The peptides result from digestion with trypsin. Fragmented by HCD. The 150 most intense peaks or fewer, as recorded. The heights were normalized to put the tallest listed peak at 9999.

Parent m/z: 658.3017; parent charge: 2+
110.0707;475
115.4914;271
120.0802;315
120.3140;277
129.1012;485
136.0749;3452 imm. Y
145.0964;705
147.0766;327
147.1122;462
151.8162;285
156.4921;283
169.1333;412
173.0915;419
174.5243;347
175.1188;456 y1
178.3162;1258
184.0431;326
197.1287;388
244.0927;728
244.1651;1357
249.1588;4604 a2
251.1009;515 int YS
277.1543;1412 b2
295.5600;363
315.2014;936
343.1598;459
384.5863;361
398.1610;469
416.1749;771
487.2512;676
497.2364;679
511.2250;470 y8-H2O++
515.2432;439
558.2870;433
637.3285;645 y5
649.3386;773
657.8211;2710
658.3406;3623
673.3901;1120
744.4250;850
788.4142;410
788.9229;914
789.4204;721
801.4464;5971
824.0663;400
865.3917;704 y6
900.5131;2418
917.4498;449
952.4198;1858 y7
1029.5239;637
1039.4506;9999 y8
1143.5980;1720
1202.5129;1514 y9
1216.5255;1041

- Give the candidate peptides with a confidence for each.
  LYSSC[Nethylmaleimide]EYVAR (prob. 99%)

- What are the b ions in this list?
  b2.

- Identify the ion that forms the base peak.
  The peak at m/z 1039.4506 comes from y8, that is, the last 8 residues (SSCEYVAR), charge 1+.

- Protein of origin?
  RHTO0S03e00496g1_1 (RHTO0S_03e00496g, A0A061AL49, Rhodotorula toruloides), residues 563 to 572; it is shared, with other genes numbering 4.